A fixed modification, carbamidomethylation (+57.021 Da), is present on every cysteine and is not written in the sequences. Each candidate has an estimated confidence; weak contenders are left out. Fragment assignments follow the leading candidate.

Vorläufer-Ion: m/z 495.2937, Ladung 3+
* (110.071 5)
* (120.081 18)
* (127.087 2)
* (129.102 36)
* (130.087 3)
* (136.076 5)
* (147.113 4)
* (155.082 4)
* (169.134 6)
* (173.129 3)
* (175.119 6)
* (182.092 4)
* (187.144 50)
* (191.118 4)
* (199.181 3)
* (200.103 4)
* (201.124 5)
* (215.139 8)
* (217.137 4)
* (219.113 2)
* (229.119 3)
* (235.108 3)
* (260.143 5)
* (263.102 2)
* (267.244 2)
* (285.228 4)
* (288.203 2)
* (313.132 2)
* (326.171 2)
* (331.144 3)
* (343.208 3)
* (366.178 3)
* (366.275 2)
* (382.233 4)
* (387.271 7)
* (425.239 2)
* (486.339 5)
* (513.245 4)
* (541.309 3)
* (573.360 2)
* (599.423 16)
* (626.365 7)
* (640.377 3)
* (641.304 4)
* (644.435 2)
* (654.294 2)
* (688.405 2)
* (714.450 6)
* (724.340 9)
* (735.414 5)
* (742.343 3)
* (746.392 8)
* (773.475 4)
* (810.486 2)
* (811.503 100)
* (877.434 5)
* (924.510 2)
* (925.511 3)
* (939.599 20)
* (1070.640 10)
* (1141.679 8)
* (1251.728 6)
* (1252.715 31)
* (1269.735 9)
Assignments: y1 at 175.12 | a2 at 187.14 | internal-QA at 200.10 | internal-DL-CO at 201.12 | b2 at 215.14 | internal-DL at 229.12 | internal-MK at 260.14 | y2 at 288.20 | b3-NH3 at 326.17 | internal-QAM at 331.14 | y3 at 387.27 | internal-PDLV at 425.24 | y4 at 486.34 | y5 at 599.42 | y11-H2O^2 at 626.37 | y6 at 714.45 | y7 at 811.50 | y8 at 939.60 | y9 at 1070.64 | y10 at 1141.68 | y11-H2O at 1251.73 | y11-NH3 at 1252.72 | y11 at 1269.74
Peptide: TLQAMKPDLVVIR, 99%
Modifications: none; Monoisotopic mass: 1482.8592 Da; Precursor error: +0.0 ppm; Bonds covered: 11 of 12; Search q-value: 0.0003

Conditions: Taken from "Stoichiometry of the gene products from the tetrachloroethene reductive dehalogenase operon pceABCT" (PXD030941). Protein digestion was performed with trypsin. Instrument | Orbitrap Exploris 480.